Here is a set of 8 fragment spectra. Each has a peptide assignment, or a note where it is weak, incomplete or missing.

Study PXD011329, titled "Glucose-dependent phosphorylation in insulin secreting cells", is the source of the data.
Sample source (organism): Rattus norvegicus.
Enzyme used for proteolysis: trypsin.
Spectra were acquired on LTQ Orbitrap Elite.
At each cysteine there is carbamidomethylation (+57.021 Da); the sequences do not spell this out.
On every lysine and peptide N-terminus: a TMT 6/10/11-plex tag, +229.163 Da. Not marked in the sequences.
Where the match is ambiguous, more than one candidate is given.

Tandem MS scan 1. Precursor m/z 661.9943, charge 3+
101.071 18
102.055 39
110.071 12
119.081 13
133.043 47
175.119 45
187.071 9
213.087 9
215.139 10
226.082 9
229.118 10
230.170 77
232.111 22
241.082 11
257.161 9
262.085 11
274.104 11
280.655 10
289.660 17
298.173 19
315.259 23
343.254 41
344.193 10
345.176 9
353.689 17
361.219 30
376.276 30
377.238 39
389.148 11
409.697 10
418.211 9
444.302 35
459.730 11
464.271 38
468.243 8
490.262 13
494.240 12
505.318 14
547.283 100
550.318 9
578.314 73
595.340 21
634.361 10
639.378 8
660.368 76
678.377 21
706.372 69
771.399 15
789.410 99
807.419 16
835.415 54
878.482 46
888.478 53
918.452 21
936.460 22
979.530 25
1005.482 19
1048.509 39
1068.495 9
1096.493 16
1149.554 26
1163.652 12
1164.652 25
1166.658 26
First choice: FSNQETCVEIGESVR
Probability correct: 99%
PTMs: only the fixed ones | Mass error: +2.0 ppm | Cleavages seen: 13 of 14 | Residues the ladder does not order: S13-V14
Labelled peaks:
mz,ion
101.071,Q immonium
102.055,E immonium
133.043,C(cam) immonium
175.119,y1+
187.071,internal GE
229.118,internal VE
230.170,cleaved tag
257.161,y2-NH3+
262.085,internal TC
274.104,internal GES
344.193,y3-NH3+
361.219,y3+
377.238,b1+
389.148,internal CVE
464.271,b2+
490.262,y4+
547.283,y5+
550.318,a3+
578.314,b3+
660.368,y6+
678.377,a4+
706.372,b4+
771.399,y7-H2O+
789.410,y7+
807.419,a5+
835.415,b5+
888.478,y8+
918.452,b6-H2O+
936.460,b6+
1048.509,y9+
1068.495,a7+
1096.493,b7+
1149.554,y10+

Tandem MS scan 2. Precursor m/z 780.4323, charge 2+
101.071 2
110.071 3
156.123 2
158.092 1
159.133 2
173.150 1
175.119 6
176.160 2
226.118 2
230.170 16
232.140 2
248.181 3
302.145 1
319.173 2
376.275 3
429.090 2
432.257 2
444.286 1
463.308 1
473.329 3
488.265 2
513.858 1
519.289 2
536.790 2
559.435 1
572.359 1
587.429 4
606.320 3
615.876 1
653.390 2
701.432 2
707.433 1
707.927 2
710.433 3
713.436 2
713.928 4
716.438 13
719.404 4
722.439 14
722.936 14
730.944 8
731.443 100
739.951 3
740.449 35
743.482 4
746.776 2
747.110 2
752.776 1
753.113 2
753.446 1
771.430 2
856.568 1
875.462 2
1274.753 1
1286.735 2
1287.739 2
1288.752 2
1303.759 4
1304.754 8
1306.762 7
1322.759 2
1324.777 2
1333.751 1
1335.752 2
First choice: KSS[+79.9663]ISSISGR
Probability correct: 55%
Runners-up: KS[+79.9663]SISSISGR, 45%
Labelled peaks, assuming the first:
mz,ion
158.092,y1-NH3+
175.119,y1+
230.170,cleaved tag
232.140,y2+
302.145,y3-NH3+
319.173,y3+
432.257,y4+
519.289,y5+
559.435,a1+
572.359,b7-H3PO4++
587.429,b1+
606.320,y6+
615.876,b8-H3PO4++
719.404,y7+
731.443,precursor-H3PO4++
743.482,b3-H3PO4+
771.430,precursor-H2O++
856.568,b4-H3PO4+
875.462,y9-H3PO4+

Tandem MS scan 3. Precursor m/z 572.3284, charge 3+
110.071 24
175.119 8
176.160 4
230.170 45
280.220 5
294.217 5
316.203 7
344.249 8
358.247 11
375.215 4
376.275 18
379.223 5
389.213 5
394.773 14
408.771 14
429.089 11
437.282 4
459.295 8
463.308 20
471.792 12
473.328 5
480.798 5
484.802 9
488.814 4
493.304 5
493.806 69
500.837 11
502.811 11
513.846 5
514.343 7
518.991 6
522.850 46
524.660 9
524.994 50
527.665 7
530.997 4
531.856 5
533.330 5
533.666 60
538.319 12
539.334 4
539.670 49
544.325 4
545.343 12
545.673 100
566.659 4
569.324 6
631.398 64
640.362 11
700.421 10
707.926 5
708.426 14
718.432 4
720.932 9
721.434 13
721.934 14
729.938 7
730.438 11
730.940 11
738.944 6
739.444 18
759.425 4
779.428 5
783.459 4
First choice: KQTTS[+79.9663]PASK
Probability correct: 90%
Runners-up: KQTT[+79.9663]SPASK, 5%
PTMs: phosphorylation on S5 | Mass error: -0.1 ppm | Cleavages seen: 7 of 8 | Residues the ladder does not order: P6-A7
Labelled peaks, assuming the first:
mz,ion
230.170,cleaved tag
294.217,b1++
316.203,y4++
358.247,b2++
376.275,y1+
408.771,b3++
459.295,b4++
463.308,y2+
493.806,b5-H3PO4++
539.670,precursor-H3PO4+++
631.398,y4+
700.421,y5-H3PO4+

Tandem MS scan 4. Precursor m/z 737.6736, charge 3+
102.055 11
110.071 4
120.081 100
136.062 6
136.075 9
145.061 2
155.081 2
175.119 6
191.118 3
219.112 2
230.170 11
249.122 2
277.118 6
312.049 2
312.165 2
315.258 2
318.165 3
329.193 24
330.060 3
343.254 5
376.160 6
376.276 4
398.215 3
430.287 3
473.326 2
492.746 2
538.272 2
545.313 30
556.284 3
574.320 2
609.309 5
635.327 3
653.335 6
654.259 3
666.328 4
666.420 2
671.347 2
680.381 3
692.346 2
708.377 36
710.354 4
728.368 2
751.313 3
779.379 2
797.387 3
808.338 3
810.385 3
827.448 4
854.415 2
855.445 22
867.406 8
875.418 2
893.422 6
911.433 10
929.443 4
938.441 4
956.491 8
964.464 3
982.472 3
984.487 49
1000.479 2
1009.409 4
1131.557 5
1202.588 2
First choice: ISDYFEFAGGSGPGTS[+79.9663]PGR
Probability correct: 98%
PTMs: phosphorylation on S16 | Mass error: +4.8 ppm | Cleavages seen: 13 of 18 | Residues the ladder does not order: G9-S11, G14-S16, P17-G18
Labelled peaks:
mz,ion
102.055,E immonium
120.081,F immonium
136.075,Y immonium
145.061,internal GS
155.081,internal GP
175.119,y1+
191.118,internal FA-CO
219.112,internal FA
230.170,cleaved tag
249.122,internal FE-CO
277.118,internal FE
312.165,y3-NH3+
315.258,a1+
329.193,y3+
343.254,b1+
376.160,y7++
398.215,y4-H3PO4+
430.287,b2+
545.313,b3+
556.284,y6-H3PO4+
653.335,y7-H3PO4+
654.259,y6+
680.381,a4+
708.377,b4+
710.354,y8-H3PO4+
751.313,y7+
797.387,y9-H3PO4+
808.338,y8+
827.448,a5+
854.415,y10-H3PO4+
855.445,b5+
911.433,y11-H3PO4+
956.491,a6+
982.472,y12-H3PO4+
984.487,b6+
1009.409,y11+
1131.557,b7+
1202.588,b8+

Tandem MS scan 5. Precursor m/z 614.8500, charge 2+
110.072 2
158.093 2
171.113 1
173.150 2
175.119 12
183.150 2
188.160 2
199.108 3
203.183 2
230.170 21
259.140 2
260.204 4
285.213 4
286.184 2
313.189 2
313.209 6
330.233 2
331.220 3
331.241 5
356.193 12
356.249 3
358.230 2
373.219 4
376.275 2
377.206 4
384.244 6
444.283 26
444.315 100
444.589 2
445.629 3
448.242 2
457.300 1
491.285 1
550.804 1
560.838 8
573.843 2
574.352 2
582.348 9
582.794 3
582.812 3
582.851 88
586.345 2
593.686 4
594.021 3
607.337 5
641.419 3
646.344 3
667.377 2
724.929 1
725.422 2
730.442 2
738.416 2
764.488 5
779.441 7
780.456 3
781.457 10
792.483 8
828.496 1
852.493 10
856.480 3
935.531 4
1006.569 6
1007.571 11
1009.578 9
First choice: M[+15.9949]APTPIPTR
Probability correct: 90%
PTMs: oxidation on M1 | Mass error: +0.5 ppm | Cleavages seen: 5 of 8 | Residues the ladder does not order: P3-T4, P5-I6, P7-T8
Labelled peaks:
mz,ion
158.093,y1-NH3+
175.119,y1+
230.170,cleaved tag
259.140,y2-NH3+
356.193,y3-NH3+
373.219,y3+
377.206,b1+
384.244,b2-CH4SO+
448.242,b2+
582.348,b4-CH4SO+
582.851,precursor-CH4SO++
646.344,b4+
667.377,y6-NH3+
781.457,y7+
792.483,b6-CH4SO+
852.493,y8+
856.480,b6+

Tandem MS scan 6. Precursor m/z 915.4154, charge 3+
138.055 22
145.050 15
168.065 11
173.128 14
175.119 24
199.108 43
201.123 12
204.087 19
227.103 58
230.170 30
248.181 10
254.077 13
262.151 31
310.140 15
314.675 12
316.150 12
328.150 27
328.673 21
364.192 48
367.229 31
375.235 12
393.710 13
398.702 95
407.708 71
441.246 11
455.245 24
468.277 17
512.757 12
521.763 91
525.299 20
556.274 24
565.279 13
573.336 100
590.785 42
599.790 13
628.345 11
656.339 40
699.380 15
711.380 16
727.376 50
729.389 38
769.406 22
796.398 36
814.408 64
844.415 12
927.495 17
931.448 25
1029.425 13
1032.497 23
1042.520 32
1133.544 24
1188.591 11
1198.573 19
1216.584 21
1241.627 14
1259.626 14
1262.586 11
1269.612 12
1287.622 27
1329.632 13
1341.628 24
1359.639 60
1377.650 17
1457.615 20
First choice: HTGMASIDSSAPETTSDSS[+79.9663]PTLSR
Probability correct: 90%
Runners-up: HTGMASIDSSAPETTSDS[+79.9663]SPTLSR, 10%
PTMs: phosphorylation on S19 | Mass error: +1.2 ppm | Cleavages seen: 16 of 23 | Residues the ladder does not order: P12-T15, S16-S19, P20-T21
Labelled peaks, assuming the first:
mz,ion
173.128,internal SI-CO
175.119,y1+
199.108,internal PT
201.123,internal SI
227.103,internal PE
230.170,cleaved tag
262.151,y2+
310.140,internal PET-H2O
316.150,internal SID
328.150,internal PET
328.673,b4++
364.192,b5++
367.229,b1+
375.235,y3+
398.702,b6-H2O++
407.708,b6++
455.245,b7-H2O++
468.277,b2+
512.757,b8-H2O++
521.763,b8++
525.299,b3+
556.274,b9-H2O++
565.279,b9++
573.336,y5+
599.790,b10-H2O++
628.345,a4+
656.339,b4+
699.380,a5+
727.376,b5+
729.389,y7-H3PO4+
796.398,b6-H2O+
814.408,b6+
844.415,y8-H3PO4+
927.495,b7+
931.448,y9-H3PO4+
1029.425,y9+
1032.497,y10-H3PO4+
1042.520,b8+
1133.544,y11-H3PO4+
1188.591,a10+
1198.573,b10-H2O+
1216.584,b10+
1259.626,a11+
1262.586,y12-H3PO4+
1269.612,b11-H2O+
1287.622,b11+
1359.639,y13-H3PO4+
1457.615,y13+

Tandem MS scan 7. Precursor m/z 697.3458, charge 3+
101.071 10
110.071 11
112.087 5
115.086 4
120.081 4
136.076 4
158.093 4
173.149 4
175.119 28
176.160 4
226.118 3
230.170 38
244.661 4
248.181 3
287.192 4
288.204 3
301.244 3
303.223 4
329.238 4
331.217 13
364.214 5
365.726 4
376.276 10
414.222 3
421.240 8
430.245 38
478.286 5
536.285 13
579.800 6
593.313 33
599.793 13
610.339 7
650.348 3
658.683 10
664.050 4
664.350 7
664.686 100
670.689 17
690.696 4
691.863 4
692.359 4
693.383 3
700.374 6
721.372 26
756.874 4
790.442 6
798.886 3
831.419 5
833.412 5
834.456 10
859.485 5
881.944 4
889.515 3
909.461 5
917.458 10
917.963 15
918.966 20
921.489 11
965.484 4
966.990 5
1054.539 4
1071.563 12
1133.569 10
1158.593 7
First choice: TFDQLSPDES[+79.9663]KER
Probability correct: 99%
PTMs: phosphorylation on S10 | Mass error: +1.0 ppm | Cleavages seen: 8 of 12 | Residues the ladder does not order: P7-D8, E9-E12
Labelled peaks:
mz,ion
101.071,Q immonium
112.087,R-NH3 immonium
120.081,F immonium
158.093,y1-NH3+
175.119,y1+
230.170,cleaved tag
303.223,a1+
331.217,b1+
365.726,y4-H3PO4++
430.245,y5-H3PO4++
478.286,b2+
536.285,y7-H3PO4++
579.800,y8-H3PO4++
593.313,b3+
664.686,precursor-H3PO4+++
700.374,y10-H3PO4++
721.372,b4+
831.419,y12-H3PO4++
834.456,b5+
859.485,y5-H3PO4+
921.489,b6+
1071.563,y7-H3PO4+
1133.569,b8+
1158.593,y8-H3PO4+

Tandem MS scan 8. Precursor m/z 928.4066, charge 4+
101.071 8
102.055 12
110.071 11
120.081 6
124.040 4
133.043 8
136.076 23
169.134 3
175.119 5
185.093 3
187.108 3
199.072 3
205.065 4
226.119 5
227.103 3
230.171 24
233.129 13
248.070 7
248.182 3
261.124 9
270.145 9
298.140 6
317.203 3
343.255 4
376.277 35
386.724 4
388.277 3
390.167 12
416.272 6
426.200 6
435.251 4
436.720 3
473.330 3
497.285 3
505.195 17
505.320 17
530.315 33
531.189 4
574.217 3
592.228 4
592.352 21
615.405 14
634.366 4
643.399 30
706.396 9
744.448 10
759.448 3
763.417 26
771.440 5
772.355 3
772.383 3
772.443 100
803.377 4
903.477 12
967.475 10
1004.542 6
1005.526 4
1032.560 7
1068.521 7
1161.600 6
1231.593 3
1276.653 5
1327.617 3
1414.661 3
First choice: SVNIEPYEDS[+79.9663]CSVDSIQSCYTGM[+15.9949]GNSEK
Probability correct: 30%
Runners-up: SVNIEPYEDSCSVDS[+79.9663]IQSCYTGM[+15.9949]GNSEK, 25%; SVNIEPYEDSCS[+79.9663]VDSIQSCYTGM[+15.9949]GNSEK, 20%; SVNIEPYEDSCSVDSIQS[+79.9663]CYTGM[+15.9949]GNSEK, 20%
Labelled peaks, assuming the first:
mz,ion
101.071,Q immonium
102.055,E immonium
133.043,C(cam) immonium
136.076,Y immonium
187.108,internal SV
205.065,internal GM[+15.9949]
227.103,internal EP
230.171,cleaved tag
233.129,internal PY-CO
248.070,internal CS
261.124,internal PY
317.203,b1+
376.277,y1+
388.277,a2+
390.167,internal EPY
416.272,b2+
505.195,internal PYED
505.320,y2+
530.315,b3+
592.352,y3+
615.405,a4+
643.399,b4+
706.396,y4+
744.448,a5+
763.417,y5+
772.443,b5+
903.477,y7-CH4SO+
967.475,y7+
1032.560,b7+
1068.521,y8+
1161.600,b8+
1231.593,y9+
1327.617,y10-CH4SO+